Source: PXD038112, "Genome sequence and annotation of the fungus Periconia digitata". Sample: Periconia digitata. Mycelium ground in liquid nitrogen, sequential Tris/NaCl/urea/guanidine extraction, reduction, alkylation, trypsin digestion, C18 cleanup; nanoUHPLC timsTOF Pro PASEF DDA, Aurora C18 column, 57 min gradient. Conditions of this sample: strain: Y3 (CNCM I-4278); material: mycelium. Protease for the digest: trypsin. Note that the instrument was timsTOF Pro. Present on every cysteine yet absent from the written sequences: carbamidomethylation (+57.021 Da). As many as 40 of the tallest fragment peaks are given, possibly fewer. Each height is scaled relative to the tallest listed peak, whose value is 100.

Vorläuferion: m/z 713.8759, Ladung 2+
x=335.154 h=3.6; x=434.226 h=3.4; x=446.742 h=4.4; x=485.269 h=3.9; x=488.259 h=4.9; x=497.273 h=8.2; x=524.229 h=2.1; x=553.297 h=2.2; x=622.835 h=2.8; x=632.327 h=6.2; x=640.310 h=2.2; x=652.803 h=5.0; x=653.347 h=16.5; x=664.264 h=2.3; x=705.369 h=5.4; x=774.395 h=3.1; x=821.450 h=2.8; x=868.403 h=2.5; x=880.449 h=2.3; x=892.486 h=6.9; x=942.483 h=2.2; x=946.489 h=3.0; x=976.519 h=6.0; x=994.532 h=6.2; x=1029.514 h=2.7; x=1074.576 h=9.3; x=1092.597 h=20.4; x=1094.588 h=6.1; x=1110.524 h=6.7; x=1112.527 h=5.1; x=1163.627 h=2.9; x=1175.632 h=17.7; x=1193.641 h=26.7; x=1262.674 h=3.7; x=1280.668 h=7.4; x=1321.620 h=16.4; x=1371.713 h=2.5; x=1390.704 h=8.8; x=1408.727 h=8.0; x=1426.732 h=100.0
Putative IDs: {"KPTASPAPAATVTSQ": "99%"}
Formula: C61H103N17O22; Monoisotopic mass: 1425.7464 Da; Share of listed intensity explained: 47%; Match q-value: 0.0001; Observed mass: 1425.737 Da; Peptide ends: one end was not made by the enzyme; Residues whose order the peaks leave open: K1-A4, P6-A7, P8-A9
Fragment assignments: 335.154: y3 +TSQ, 434.226: y4 +V, 774.395: y8, 942.483: y10 +PA, 1029.514: y11 +S, 485.269: b5, 653.347: b7 +PA, 821.450: b9 +PA, 892.486: b10 +A, 446.742: b10(2+), 497.273: b11(2+) +T, 1092.597: b12 +V, 1193.641: b13 +T, 1280.668: b14 +S, 976.519: b11-NH3, 488.259: b11-H2O(2+), 1074.576: b12-H2O, 1175.632: b13-H2O, 1262.674: b14-H2O, 632.327: b14-NH3(2+), 705.369: parent-NH3(2+)